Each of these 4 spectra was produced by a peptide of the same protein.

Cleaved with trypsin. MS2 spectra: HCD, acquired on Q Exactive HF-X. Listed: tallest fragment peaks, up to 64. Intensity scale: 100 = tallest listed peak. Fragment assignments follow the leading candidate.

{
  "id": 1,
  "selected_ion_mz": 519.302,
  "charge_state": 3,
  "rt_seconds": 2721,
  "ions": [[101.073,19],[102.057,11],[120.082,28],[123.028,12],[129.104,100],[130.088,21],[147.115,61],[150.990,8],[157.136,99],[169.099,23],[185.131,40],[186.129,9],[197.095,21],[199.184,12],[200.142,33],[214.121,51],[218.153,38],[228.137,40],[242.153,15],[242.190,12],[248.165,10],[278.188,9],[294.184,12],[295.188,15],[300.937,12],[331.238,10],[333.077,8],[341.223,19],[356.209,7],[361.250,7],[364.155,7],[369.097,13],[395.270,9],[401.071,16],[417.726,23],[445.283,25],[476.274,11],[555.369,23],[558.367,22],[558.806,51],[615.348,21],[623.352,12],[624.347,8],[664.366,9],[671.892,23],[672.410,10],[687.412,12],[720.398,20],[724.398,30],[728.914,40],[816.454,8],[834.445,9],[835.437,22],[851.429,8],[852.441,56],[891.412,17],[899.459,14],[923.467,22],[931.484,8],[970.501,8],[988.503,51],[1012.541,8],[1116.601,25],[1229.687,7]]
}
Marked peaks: y1 +K 147.115 | y2 +A 218.153 | y3 +I 331.238 | y4 +N 445.283 | y5 +I 558.367 | y6 +E 687.412 | y7 +E 816.454 | y8 +D 931.484 | y9 +G 988.503 | y10 +K 1116.601 | y10(2+) 558.806 | y11 +L 1229.687 | y11(2+) 615.348 | y12(2+) +L 671.892 | y13(2+) +N 728.914 | b2 +VN 214.121 | y1-H2O 129.104 | y1-NH3 130.088 | y2-H2O 200.142 | y9-H2O 970.501 | y13-NH3(2+) 720.398 | b2-NH3 197.095 | a2 186.129 | internal IA-CO 157.136 | internal IA 185.131 | internal NL 228.137 | internal LK 242.190 | internal NLL 341.223 | imm E 102.057
ID: VNLLKGDEEINIAK
Chance of being right: 99%
Close rivals: none found

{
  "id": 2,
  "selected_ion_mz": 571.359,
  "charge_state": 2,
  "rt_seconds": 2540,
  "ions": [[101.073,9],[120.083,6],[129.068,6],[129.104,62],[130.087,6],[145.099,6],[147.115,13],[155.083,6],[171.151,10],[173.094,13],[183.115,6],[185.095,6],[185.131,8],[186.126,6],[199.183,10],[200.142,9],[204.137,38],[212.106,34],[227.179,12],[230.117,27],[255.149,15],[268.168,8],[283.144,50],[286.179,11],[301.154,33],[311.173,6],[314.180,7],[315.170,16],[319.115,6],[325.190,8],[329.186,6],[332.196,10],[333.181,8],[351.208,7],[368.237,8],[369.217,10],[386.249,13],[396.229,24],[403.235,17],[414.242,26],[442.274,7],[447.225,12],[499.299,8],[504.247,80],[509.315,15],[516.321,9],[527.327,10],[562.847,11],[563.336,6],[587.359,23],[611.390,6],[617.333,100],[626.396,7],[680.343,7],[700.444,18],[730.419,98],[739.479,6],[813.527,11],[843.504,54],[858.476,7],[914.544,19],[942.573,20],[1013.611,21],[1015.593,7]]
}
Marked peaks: y1 +K 147.115 | y2 +G 204.137 | y3 +Q 332.196 | y4 +A 403.235 | y5 +L 516.321 | y6 +A 587.359 | y7 +L 700.444 | y8 +L 813.527 | y9 +E 942.573 | y10 +A 1013.611 | b2 +KA 200.142 | b3 +E 329.186 | b4 +L 442.274 | b6 +LA 626.396 | b7 +L 739.479 | y1-H2O 129.104 | y1-NH3 130.087 | y2-H2O 186.126 | y3-NH3 315.170 | y5-NH3 499.299 | b2-NH3 183.115 | b3-H2O 311.173 | p-NH3(2+) 562.847 | imm Q 101.073
ID: KAELLALAQGK
Chance of being right: 99%
Close rivals: none found
Likely interfering peptide: GATALIIGNEGK, 2+, precursor 572.33. Ions: b2 129.068 | b3 230.117 | b4 301.154 | y3 333.181 | b5 414.242 | y4 447.225 | y5 504.247 | b6 527.327 | y6 617.333 | y7 730.419 | y8 843.504 | y9 914.544 | y10 1015.593

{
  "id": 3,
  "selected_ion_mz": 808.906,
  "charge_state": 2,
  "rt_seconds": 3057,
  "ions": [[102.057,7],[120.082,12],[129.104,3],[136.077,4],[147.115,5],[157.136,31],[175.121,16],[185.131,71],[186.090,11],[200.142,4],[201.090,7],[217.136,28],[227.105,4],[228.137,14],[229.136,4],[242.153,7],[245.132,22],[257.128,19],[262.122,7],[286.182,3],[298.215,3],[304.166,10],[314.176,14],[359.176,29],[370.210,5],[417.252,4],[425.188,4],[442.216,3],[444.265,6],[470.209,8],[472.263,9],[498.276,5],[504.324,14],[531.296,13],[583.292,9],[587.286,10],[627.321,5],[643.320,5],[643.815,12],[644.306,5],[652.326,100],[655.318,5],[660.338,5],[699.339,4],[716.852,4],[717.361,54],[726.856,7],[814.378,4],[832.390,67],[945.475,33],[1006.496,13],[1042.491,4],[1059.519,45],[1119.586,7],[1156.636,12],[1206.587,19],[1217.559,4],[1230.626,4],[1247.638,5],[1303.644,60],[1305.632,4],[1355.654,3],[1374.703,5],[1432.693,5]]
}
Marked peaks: y1 +R 175.121 | y2 +E 304.166 | y3 +I 417.252 | y4 +N 531.296 | y5 +E 660.338 | y6 +G 717.361 | y7 +D 832.390 | y8 +L 945.475 | y9 +N 1059.519 | y10 +F 1206.587 | y11 +P 1303.644 | y11(2+) 652.326 | y12 +E 1432.693 | y12(2+) 716.852 | b2 +LA 185.131 | b3 +E 314.176 | y7-H2O 814.378 | y9-NH3 1042.491 | y11-H2O(2+) 643.320 | y11-NH3(2+) 643.815 | b6-NH3 655.318 | a2 157.136 | a3 286.182 | internal NL-CO 200.142 | internal AE 201.090 | internal PF-CO 217.136 | internal EP 227.105 | internal NL 228.137 | internal PF 245.132 | internal FN 262.122 | internal PFN 359.176 | internal PFNL 472.263 | internal PFNLD 587.286 | imm E 102.057 | imm F 120.082
ID: LAEPFNLDGENIER
Chance of being right: 90%
Close rivals: none found

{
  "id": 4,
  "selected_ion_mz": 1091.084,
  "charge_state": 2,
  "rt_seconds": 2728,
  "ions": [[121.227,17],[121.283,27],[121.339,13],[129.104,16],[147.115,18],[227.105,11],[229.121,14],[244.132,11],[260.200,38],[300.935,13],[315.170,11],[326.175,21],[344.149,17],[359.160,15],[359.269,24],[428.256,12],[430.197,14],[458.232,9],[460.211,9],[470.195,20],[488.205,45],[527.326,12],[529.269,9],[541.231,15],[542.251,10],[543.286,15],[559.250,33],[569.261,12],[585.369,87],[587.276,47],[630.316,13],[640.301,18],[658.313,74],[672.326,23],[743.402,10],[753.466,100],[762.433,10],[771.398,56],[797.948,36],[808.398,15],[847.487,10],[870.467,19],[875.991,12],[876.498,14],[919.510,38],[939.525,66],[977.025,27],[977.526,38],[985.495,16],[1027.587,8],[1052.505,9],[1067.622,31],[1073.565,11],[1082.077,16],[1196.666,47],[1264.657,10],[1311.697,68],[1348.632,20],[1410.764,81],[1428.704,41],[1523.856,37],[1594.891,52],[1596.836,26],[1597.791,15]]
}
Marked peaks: y1 +K 147.115 | y2 +L 260.200 | y3 +V 359.269 | y5 +PE 585.369 | y7 +PA 753.466 | y9 +GE 939.525 | y10 +K 1067.622 | y11 +E 1196.666 | y12 +D 1311.697 | y13 +V 1410.764 | y14 +I 1523.856 | y14(2+) 762.433 | y15 +A 1594.891 | y15(2+) 797.948 | y16(2+) +V 847.487 | y17(2+) +G 875.991 | y18(2+) +S 919.510 | y19(2+) +D 977.025 | b2 +VE 229.121 | b3 +D 344.149 | b5 +SG 488.205 | b6 +V 587.276 | b7 +A 658.313 | b8 +I 771.398 | b9 +V 870.467 | b10 +D 985.495 | b14 1428.704 | y1-H2O 129.104 | b5-H2O 470.195 | b6-H2O 569.261 | b7-H2O 640.301 | a5 460.211 | a7 630.316 | a8 743.402 | p-H2O(2+) 1082.077 | internal EP 227.105 | internal SGV 244.132 | internal EKG 315.170 | internal PEV 326.175 | internal DSGV 359.160 | internal DEKG 430.197 | y17(2+)+i 876.498 | y19(2+)+i 977.526
ID: VEDSGVAIVDEKGEPAPEVLK
Chance of being right: 99%
Close rivals: none found

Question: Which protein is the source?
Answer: RNA polymerase sigma factor SigA (rpoD, A0AB35G0F0, Leuconostoc gelidum).

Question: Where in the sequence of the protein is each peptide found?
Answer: KAELLALAQGK (30-40), LAEPFNLDGENIER (94-107), VEDSGVAIVDEKGEPAPEVLK (112-132), VNLLKGDEEINIAK (169-182).

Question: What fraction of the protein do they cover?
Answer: Residues covered: 60; residues in the protein: 432; coverage: 14%.